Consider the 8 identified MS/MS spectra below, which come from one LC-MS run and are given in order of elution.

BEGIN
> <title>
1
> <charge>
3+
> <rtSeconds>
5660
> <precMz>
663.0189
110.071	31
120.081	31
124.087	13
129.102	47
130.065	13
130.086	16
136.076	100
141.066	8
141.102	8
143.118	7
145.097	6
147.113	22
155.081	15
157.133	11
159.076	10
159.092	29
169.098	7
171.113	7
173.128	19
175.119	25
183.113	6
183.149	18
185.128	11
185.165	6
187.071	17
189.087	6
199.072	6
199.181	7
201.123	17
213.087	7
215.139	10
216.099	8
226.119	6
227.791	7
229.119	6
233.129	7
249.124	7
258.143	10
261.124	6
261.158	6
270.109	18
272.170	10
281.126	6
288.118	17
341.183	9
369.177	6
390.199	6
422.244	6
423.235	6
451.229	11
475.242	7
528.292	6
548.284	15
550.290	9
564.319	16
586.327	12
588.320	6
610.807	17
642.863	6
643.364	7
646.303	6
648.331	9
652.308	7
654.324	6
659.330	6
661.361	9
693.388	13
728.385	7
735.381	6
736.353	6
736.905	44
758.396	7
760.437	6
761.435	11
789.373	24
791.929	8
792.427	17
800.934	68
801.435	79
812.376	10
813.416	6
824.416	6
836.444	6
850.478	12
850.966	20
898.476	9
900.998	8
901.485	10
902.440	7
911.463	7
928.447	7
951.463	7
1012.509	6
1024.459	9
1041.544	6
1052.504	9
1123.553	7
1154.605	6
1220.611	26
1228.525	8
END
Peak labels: 136.076: imm Y, 159.076: a2, 175.119: y1, 187.071: b2, 270.109: b3-18, 272.170: y2, 288.118: b3, 369.177: b4-18, 586.327: y9(2+), 642.863: y10(2+), 643.364: y10(2+) isotope, 693.388: y11(2+), 728.385: y12-17(2+), 736.905: y12(2+), 789.373: y6, 791.929: y13-18(2+), 792.427: y13-17(2+), 800.934: y13(2+), 801.435: y13(2+) isotope, 850.478: y14(2+), 900.998: y15(2+), 928.447: y7-17, 1041.544: y8-17, 1154.605: y9-17
First choice: ADTVQSTILLRPPYC(cam)PR, 99%
Intensity explained: 40%

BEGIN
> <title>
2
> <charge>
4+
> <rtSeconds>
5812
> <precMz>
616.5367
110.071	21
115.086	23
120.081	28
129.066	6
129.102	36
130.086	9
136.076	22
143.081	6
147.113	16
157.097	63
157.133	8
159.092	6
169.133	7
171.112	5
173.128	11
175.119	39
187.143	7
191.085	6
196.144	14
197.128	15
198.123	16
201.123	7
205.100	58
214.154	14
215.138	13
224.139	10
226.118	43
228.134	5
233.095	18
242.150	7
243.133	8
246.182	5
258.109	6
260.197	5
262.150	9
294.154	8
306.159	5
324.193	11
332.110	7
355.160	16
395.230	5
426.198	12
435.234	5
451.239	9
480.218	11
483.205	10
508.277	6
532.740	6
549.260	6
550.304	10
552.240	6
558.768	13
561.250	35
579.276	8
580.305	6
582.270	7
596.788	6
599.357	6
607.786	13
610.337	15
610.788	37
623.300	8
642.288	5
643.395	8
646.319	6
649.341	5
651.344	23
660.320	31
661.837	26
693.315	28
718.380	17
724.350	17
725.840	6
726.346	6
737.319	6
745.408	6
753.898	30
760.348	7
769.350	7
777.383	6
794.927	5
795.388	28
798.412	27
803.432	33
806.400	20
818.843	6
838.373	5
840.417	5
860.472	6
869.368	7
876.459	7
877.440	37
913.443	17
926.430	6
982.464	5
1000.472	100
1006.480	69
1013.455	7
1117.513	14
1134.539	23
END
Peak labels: 110.071: imm H, 120.081: imm F, 129.102: a2, 130.086: y1-17, 147.113: y1, 157.097: b2, 197.128: y3(2+), 246.182: y2, 294.154: b3, 332.110: TDD internal, 480.218: b5, 508.277: y4, 552.240: b11-18(2+), 561.250: b11(2+), 610.788: b12(2+), 623.300: y5, 642.288: PSDRAD internal, 660.320: b13(2+), 724.350: y6, 725.840: b14(2+), 726.346: b14(2+) isotope, 760.348: b15-18(2+), 769.350: b15(2+), 777.383: y7-18, 795.388: y7, 926.430: y8, 1006.480: b10, 1013.455: y9
First choice: VGHGEPSDRADVVMSMATDDFVK, 99%
Intensity explained: 33%

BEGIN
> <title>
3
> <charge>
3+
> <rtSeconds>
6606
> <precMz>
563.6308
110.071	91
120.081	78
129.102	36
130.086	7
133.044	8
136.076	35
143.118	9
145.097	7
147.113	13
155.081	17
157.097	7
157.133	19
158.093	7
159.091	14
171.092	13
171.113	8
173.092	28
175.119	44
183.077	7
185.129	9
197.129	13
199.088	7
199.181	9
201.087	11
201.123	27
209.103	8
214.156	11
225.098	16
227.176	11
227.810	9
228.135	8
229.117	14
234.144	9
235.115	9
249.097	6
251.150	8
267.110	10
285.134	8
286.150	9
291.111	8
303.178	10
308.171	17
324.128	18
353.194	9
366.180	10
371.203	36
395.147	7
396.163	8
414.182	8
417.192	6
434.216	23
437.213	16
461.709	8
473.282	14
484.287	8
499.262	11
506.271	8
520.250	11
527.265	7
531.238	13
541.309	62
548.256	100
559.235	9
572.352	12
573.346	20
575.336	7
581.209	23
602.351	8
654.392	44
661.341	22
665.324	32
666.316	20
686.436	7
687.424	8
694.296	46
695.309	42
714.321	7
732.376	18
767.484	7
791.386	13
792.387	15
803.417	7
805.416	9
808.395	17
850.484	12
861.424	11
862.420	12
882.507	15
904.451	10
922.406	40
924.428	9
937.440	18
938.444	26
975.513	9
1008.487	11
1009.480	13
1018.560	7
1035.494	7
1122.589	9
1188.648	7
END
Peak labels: 110.071: imm H, 129.102: y1-18, 130.086: y1-17, 133.044: a1, 147.113: y1, 234.144: y2, 291.111: b5(2+), 308.171: GIH internal, 324.128: HAD internal, 353.194: y3-18, 371.203: y3, 395.147: b3, 437.213: HADI internal, 461.709: b8(2+), 484.287: y4, 541.309: y5, 581.209: b5, 654.392: y6, 694.296: b6, 767.484: y7, 882.507: y8, 922.406: b8, 1035.494: b9
First choice: C(cam)PHADILDILGIHSK, 99%
Intensity explained: 32%

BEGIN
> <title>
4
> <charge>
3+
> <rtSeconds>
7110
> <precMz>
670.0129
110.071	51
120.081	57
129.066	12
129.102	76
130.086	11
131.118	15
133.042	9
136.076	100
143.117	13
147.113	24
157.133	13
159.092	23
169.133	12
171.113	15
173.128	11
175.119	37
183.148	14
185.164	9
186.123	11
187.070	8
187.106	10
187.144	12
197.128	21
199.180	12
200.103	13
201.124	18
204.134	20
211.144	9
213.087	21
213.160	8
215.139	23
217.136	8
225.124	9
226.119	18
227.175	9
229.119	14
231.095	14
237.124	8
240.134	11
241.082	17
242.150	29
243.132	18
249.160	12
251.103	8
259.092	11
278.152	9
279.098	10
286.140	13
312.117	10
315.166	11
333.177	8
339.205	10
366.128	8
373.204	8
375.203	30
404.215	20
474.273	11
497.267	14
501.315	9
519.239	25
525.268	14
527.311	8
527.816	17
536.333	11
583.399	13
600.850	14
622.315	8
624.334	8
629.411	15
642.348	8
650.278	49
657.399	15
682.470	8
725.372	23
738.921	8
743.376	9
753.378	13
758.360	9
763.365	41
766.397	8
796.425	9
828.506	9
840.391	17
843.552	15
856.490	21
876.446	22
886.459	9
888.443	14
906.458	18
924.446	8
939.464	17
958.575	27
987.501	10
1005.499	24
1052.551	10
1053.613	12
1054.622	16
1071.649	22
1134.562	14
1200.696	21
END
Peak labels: 136.076: imm Y, 175.119: y1, 231.095: a2, 241.082: b2-18, 259.092: b2, 312.117: b3-18, 366.128: SDY internal, 501.315: y4, 527.816: y9-17(2+), 536.333: y9(2+), 600.850: y10(2+), 629.411: y5, 657.399: y11(2+), 738.921: y12(2+), 796.425: y13(2+), 843.552: y7, 958.575: y8, 1054.622: y9-17, 1071.649: y9, 1200.696: y10
First choice: EEASDYLELDTIKNLVR, 99%
Intensity explained: 24%
Probable co-eluting peptide: EKVGEVTYVELLMDAEGK, 3+, precursor 670.67. Ions: 147.113: y1, 204.134: y2, 333.177: y3, 404.215: y4, 519.239: y5, 642.348: b6, 650.278: y6, 763.365: y7, 876.446: y8, 906.458: b8, 1005.499: y9, 1134.562: b10

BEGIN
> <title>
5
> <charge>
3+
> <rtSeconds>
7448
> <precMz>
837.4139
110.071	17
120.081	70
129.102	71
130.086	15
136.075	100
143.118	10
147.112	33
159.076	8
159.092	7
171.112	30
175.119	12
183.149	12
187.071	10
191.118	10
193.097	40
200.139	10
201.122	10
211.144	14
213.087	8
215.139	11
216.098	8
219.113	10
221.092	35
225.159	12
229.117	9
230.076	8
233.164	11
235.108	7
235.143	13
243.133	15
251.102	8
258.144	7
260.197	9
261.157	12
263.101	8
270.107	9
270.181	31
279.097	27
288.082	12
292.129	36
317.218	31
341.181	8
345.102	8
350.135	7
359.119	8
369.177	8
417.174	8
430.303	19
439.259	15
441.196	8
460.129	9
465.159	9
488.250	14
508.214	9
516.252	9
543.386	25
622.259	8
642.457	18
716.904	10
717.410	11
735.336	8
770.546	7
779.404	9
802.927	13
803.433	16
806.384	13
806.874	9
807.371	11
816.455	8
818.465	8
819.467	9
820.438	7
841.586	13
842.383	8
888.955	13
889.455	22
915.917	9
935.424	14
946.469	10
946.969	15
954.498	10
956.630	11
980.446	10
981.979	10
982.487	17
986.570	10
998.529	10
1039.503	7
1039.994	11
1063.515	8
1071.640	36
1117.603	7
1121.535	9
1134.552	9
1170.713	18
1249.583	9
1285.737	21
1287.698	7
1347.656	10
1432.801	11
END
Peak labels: 120.081: imm F, 129.102: y1-18, 130.086: y1-17, 136.075: imm Y, 143.118: a2, 147.112: y1, 171.112: b2, 230.076: GDG internal, 260.197: y2, 270.181: b3, 288.082: DGD internal, 317.218: y3, 345.102: DGDG internal, 350.135: YDA internal, 359.119: DADG internal, 430.303: y4, 465.159: YDAD internal, 543.386: y5, 642.457: y6, 716.904: y13(2+), 717.410: y13(2+) isotope, 770.546: y7, 802.927: y15(2+), 803.433: y15(2+) isotope, 841.586: y8, 888.955: y17(2+), 889.455: y17(2+) isotope, 946.469: y18(2+), 946.969: y18(2+) isotope, 981.979: y19(2+), 982.487: y19(2+) isotope, 1039.503: y20(2+), 1071.640: y10, 1170.713: y11, 1285.737: y12, 1432.801: y13
First choice: LGVYDADGDGDFDVDDAKVLLGLK, 99%
Intensity explained: 51%

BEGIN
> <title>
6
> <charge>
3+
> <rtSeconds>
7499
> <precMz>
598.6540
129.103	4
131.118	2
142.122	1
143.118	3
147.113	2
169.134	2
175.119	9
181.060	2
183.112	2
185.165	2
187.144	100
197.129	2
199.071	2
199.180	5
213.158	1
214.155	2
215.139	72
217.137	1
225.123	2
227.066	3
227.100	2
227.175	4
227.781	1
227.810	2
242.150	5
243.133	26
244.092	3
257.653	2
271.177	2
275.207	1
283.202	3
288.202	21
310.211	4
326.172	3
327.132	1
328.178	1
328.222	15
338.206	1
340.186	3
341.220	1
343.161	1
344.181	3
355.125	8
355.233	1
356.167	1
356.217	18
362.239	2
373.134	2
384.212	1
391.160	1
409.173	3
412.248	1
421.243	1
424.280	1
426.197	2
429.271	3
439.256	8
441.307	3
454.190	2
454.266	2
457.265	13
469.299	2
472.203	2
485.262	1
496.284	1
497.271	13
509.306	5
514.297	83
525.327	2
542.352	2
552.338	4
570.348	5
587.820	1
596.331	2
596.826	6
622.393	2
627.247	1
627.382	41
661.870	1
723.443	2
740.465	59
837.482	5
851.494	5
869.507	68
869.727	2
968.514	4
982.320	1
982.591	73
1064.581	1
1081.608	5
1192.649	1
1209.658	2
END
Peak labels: 129.103: y1-18, 147.113: y1, 227.066: b2-18, 275.207: y2, 355.125: b3-18, 362.239: y3, 373.134: b3, 454.190: b4-18, 472.203: b4, 509.306: y4, 596.331: y10-18(2+), 596.826: y10-17(2+), 622.393: y5, 661.870: y11(2+), 723.443: y6, 837.482: y7, 968.514: y8, 1064.581: y9-17, 1081.608: y9, 1192.649: y10-17, 1209.658: y10
First choice: EDQVIQLMNTIFSKK, 90%
Intensity explained: 8%
Probable co-eluting peptide: TLLELIPELR, 2+, precursor 598.87. Ions: 175.119: y1, 215.139: b2, 288.202: y2, 328.222: b3, 457.265: b4, 514.297: y4, 570.348: b5, 627.382: y5, 740.465: y6, 869.507: y7, 982.591: y8

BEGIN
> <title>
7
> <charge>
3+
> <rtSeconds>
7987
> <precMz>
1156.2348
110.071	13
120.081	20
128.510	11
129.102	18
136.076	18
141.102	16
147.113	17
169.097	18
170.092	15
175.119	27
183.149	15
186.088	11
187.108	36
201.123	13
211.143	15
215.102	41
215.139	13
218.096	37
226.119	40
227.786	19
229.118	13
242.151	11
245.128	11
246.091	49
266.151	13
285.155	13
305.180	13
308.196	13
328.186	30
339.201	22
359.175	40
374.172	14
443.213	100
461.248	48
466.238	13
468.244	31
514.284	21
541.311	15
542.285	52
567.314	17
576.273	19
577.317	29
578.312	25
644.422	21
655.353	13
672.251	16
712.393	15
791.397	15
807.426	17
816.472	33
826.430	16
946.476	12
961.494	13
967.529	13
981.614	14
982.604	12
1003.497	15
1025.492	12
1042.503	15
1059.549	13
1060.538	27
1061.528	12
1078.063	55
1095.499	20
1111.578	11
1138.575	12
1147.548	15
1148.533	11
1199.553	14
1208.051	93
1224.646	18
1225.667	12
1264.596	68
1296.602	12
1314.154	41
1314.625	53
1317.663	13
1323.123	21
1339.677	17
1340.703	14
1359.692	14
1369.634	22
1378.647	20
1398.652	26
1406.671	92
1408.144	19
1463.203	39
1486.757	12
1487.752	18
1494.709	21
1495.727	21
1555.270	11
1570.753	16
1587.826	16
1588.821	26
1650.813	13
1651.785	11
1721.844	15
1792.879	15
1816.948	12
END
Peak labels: 120.081: imm F, 136.076: imm Y, 175.119: y1, 187.108: a2, 215.102: b2, 285.155: GQV internal, 328.186: b3, 443.213: b4, 514.284: a5, 542.285: b5, 644.422: y5, 712.393: b7, 816.472: y7, 1060.538: y9, 1199.553: y21-17(2+), 1208.051: y21(2+), 1264.596: y22(2+), 1369.634: y24-17(2+), 1406.671: y25(2+), 1463.203: y26(2+)
First choice: DVLDVIGQVLPEATTTAFEYEDEDGDRITVR, 90%
Intensity explained: 35%

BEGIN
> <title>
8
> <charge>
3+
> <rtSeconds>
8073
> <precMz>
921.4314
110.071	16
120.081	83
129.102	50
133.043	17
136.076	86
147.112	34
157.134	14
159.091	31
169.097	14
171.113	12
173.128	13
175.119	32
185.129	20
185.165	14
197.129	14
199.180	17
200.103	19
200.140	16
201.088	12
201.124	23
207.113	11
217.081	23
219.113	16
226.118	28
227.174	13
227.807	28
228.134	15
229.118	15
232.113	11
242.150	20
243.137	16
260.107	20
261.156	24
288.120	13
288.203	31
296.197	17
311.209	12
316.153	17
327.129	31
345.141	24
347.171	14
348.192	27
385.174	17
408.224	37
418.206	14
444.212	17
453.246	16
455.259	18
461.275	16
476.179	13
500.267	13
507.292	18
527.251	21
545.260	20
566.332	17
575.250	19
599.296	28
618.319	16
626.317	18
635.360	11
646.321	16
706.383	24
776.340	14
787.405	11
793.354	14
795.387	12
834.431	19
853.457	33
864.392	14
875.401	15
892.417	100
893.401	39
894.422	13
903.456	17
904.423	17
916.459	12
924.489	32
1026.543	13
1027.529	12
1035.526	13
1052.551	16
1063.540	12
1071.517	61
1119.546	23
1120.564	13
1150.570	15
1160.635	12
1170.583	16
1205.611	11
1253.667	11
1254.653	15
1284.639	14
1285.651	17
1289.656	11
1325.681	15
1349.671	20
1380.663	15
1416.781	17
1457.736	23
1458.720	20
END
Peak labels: 120.081: imm F, 129.102: y1-18, 133.043: imm C(cam), 147.112: y1, 217.081: b2, 261.156: y2, 316.153: b3, 347.171: QAF internal, 408.224: y3, 418.206: FAAQ internal, 476.179: b4, 507.292: y4, 575.250: b5, 618.319: y5-17, 706.383: y6, 793.354: b7, 853.457: y7, 864.392: b8, 924.489: y8, 1035.526: y9-17, 1052.551: y9, 1284.639: y11, 1285.651: y11 isotope
First choice: TDVC(cam)VFAAQEDLETMQAFAQVFNK, 99%
Intensity explained: 27%
Probable co-eluting peptide: LAYLLQQTDEYVANLTNLVWEHK, 3+, precursor 921.15. Ions: 185.129: b2, 348.192: b3, 461.275: b4, 599.296: y4, 1253.667: y10

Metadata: The sample under study is from Mus musculus. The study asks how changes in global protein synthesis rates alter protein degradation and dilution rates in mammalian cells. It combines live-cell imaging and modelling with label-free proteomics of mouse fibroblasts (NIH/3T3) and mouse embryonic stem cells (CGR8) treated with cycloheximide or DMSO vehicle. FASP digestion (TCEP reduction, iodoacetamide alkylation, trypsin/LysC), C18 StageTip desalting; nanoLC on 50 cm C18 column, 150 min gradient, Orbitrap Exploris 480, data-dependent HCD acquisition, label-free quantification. The protein sample was treated with trypsin for digestion. Tandem mass spectra were obtained on Orbitrap Exploris 480 by means of HCD fragmentation.